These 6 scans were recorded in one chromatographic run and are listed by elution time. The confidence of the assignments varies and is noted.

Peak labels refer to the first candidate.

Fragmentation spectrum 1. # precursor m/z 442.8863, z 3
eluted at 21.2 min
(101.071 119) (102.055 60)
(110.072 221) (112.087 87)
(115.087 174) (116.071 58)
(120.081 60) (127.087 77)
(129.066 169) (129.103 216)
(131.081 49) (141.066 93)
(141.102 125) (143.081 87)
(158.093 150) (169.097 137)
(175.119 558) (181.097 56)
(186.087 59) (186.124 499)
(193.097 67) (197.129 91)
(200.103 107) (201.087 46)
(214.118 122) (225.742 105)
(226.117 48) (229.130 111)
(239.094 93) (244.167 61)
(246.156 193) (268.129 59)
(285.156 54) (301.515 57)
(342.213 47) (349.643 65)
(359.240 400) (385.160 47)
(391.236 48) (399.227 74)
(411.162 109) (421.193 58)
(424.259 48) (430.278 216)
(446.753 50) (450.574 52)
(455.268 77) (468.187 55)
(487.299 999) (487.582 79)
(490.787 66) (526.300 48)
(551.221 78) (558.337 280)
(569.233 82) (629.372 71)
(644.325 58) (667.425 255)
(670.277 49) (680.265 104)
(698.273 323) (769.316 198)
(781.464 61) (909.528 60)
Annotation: 175.119 -> y1 +R, 246.156 -> y2 +A, 359.240 -> y3 +L, 430.278 -> y4 +A, 487.299 -> y5 +G, 558.337 -> y6 +A, 629.372 -> y7 +A, 411.162 -> b3 +[+57.0215]-TDH, 468.187 -> b4 +G, 569.233 -> b5 +T, 698.273 -> b6 +E, 349.643 -> b6++, 769.316 -> b7 +A, 385.160 -> b7++, 158.093 -> y1-NH3, 229.130 -> y2-NH3, 342.213 -> y3-NH3, 551.221 -> b5-H2O, 680.265 -> b6-H2O, 131.081 -> a1, 670.277 -> a6, 101.071 -> AG-CO internal, 115.087 -> AA-CO internal, 129.066 -> AG internal, 143.081 -> AA internal, 200.103 -> AAG internal, 201.087 -> EA internal, 102.055 -> imm. E, 110.072 -> imm. H, 112.087 -> imm. R-NH3
Candidate peptides:
- [+57.0215]-TDHGTEAAGALAR, probability 60%
- TDH[+57.0215]GTEAAGALAR, probability 10%
Precursor neutral mass: 1325.637 Da

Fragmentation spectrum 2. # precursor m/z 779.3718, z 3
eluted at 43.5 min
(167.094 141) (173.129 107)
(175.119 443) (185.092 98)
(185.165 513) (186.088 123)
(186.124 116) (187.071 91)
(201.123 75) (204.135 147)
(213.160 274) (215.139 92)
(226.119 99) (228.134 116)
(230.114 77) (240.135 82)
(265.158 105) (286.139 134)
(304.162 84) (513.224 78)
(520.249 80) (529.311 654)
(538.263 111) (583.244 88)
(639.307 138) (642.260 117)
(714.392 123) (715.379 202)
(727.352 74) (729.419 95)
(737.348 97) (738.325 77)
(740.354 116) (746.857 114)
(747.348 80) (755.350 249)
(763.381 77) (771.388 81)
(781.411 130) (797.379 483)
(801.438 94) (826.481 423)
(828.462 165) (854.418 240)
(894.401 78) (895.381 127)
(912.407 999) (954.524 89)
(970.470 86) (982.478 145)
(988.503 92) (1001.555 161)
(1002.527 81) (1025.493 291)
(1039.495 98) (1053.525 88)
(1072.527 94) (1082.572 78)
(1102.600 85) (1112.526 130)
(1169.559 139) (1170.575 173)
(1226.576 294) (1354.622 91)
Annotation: 175.119 -> y1 +R, 304.162 -> y2 +E, 226.119 -> y3++ +F, 538.263 -> y4 +S, 639.307 -> y5 +T, 740.354 -> y6 +T, 797.379 -> y7 +G, 912.407 -> y8 +N[+0.9840], 1025.493 -> y9 +L, 1112.526 -> y10 +S, 1169.559 -> y11 +G, 1226.576 -> y12 +G, 1354.622 -> y14 +GA, 513.224 -> b5, 642.260 -> b6 +E, 755.350 -> b7 +L, 854.418 -> b8 +V, 982.478 -> b9 +Q, 1039.495 -> b10 +G, 520.249 -> b10++, 894.401 -> y8-H2O, 895.381 -> y8-NH3, 737.348 -> b7-H2O, 738.325 -> b7-NH3, 727.352 -> a7, 173.129 -> SL-CO internal, 185.165 -> LV-CO internal, 186.088 -> QG internal, 201.123 -> SL internal, 213.160 -> LV internal, 228.134 -> VQ internal, 286.139 -> LN[+0.9840]G internal
Candidate peptides:
- GNGHFELVQGAGGSLN[+0.9840]GTTSFER, probability 99%
Source protein: Insulinase family protein (OGH68_27895, A0ABY6ID21); Precursor neutral mass: 2335.094 Da; Order taken from the database: G1-F5

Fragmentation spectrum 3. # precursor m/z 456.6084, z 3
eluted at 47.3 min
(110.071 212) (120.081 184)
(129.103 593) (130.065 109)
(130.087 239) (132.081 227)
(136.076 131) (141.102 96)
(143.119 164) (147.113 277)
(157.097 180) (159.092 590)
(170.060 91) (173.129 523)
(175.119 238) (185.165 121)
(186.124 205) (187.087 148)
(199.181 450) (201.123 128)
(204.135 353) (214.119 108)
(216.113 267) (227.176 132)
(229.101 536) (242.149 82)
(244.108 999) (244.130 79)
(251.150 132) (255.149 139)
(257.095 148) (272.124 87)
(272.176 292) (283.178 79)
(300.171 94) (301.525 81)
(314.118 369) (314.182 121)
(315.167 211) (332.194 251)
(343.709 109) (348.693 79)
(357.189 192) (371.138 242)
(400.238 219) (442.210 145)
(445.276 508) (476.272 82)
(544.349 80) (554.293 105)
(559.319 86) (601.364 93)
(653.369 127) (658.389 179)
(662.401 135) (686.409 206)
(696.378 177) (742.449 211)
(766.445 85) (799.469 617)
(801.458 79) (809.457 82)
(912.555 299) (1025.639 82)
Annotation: 147.113 -> y1 +K, 173.129 -> y3++ +VV, 742.449 -> y6 +PK[+57.0215]D, 799.469 -> y7 +G, 400.238 -> y7++, 912.555 -> y8 +I, 1025.639 -> y9 +I, 157.097 -> b2 +VG, 130.087 -> y1-NH3, 129.103 -> a2, 159.092 -> imm. W
Candidate peptides:
- VGWIIGPK[+57.0215]DVVK, probability 60%
- VGWIIGPKD[+57.0215]VVK, probability 10%
Precursor neutral mass: 1366.803 Da

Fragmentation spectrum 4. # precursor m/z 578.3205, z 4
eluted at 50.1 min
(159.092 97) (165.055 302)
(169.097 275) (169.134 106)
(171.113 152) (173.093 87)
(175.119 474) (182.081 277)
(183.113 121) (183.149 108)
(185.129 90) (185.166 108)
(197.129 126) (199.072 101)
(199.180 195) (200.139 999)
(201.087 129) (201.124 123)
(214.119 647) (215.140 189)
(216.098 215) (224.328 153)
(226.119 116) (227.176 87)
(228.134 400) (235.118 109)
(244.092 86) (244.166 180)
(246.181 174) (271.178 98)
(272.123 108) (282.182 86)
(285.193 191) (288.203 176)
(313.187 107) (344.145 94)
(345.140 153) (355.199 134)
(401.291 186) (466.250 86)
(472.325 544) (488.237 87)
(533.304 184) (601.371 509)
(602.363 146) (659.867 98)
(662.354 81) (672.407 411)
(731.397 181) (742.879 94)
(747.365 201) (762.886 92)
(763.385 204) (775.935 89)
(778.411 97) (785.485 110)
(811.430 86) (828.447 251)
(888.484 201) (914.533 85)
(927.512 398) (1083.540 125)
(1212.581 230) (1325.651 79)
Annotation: 175.119 -> y1 +R, 288.203 -> y2 +L, 401.291 -> y3 +I, 472.325 -> y4 +A, 601.371 -> y5 +E, 672.407 -> y6 +A, 785.485 -> y7 +L, 914.533 -> y8 +E, 214.119 -> b3 +AAA, 313.187 -> b4 +V, 762.886 -> b15++, 271.178 -> y2-NH3, 285.193 -> a4, 272.123 -> VDG internal, 763.385 -> b15++ 13C
Candidate peptides:
- AAAVPDRVKVDGDTELAEAILR via the M+1 peak, probability 90%
Precursor neutral mass: 2309.253 Da (M+1 peak); Order taken from the database: P5-T14

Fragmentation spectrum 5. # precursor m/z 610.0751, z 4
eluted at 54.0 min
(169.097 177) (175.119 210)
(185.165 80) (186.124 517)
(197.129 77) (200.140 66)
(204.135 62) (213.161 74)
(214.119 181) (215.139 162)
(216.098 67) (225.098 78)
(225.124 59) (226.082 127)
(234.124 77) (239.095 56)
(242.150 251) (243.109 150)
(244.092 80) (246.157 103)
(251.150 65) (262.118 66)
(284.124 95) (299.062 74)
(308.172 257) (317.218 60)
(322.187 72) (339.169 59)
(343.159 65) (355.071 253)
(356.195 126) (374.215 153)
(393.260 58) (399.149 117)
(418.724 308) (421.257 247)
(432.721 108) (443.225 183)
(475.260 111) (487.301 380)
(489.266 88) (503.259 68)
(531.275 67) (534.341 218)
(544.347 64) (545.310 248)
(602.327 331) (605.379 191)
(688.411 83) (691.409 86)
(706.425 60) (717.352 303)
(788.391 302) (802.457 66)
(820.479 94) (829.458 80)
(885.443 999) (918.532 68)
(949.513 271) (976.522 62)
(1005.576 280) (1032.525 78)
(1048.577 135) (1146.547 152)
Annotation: 175.119 -> y1 +R, 246.157 -> y2 +A, 374.215 -> y3 +Q, 487.301 -> y4 +L, 602.327 -> y5 +D, 717.352 -> y6 +D, 788.391 -> y7 +A, 885.443 -> y8 +P, 443.225 -> y8++, 1146.547 -> y10 +NF, 308.172 -> b3 +VAH, 421.257 -> b4 +L, 534.341 -> b5 +I, 605.379 -> b6 +A, 706.425 -> b7 +T, 949.513 -> b9 +NE, 475.260 -> b9++, 1048.577 -> b10 +V, 688.411 -> b7-H2O, 802.457 -> b8-H2O, 393.260 -> a4, 169.097 -> PA internal, 185.165 -> VL-CO internal, 213.161 -> VL internal, 216.098 -> TN internal, 226.082 -> NE-H2O internal, 234.124 -> NF-CO internal, 242.150 -> LQ internal, 243.109 -> QN internal, 244.092 -> NE internal, 251.150 -> HL internal, 262.118 -> NF internal, 284.124 -> PAD internal, 322.187 -> AHL internal, 343.159 -> NEV internal, 356.195 -> LQN internal, 399.149 -> PADD internal, 503.259 -> LQNF internal
Candidate peptides:
- VAHLIATNEVLQNFPADDLQAR via the M+2 peak, probability 98%
Precursor neutral mass: 2436.271 Da (M+2 peak); Order taken from the database: V1-H3, N8-E9, L11-Q12, N13-F14

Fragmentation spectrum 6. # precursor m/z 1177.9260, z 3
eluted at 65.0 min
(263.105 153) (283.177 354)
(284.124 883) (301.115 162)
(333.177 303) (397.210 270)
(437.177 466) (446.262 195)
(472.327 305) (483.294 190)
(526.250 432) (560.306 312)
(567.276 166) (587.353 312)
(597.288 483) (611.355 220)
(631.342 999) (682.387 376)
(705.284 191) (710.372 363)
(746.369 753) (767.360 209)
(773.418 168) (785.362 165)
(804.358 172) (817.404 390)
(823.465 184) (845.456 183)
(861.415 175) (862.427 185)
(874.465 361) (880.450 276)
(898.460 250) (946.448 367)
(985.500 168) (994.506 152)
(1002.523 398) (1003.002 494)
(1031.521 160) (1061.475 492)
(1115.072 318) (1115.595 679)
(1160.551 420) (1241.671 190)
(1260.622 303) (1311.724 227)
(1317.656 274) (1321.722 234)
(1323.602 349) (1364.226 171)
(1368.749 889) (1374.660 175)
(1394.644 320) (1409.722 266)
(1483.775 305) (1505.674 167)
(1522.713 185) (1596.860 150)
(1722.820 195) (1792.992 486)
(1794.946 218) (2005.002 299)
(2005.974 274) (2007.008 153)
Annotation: 472.327 -> y4, 587.353 -> y5 +D, 773.418 -> y7 +AD, 874.465 -> y8 +T, 1002.523 -> y9 +Q, 1115.595 -> y10 +I, 1311.724 -> y12 +PV, 1368.749 -> y13 +G, 1483.775 -> y14 +D, 1596.860 -> y15 +L, 1792.992 -> y17 +PV, 1115.072 -> y21++, 705.284 -> b8, 804.358 -> b9 +V, 985.500 -> y9-NH3, 301.115 -> DGGA internal, 437.177 -> PHSD internal
Candidate peptides:
- AAFDGGADVVEVGLPHSDPVLDGPVIQTADDIALR via the M+2 peak, probability 90%
Source protein: Tryptophan synthase alpha chain (trpA, A0ABY6I5R6); Precursor neutral mass: 3530.756 Da (M+2 peak); Order taken from the database: A1-D8, V10-L14, P15-D18, P19-V20, P24-V25, A29-D30, I32-R35

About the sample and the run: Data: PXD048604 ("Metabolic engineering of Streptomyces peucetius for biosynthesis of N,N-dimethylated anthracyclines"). Sample: Streptomyces peucetius subsp. caesius. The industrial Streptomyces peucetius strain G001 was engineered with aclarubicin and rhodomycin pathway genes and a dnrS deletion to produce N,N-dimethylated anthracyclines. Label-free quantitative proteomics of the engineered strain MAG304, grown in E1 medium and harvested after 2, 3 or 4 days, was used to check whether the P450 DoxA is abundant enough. The protease used was trypsin. Fragmentation by HCD; spectra measured on Q Exactive HF.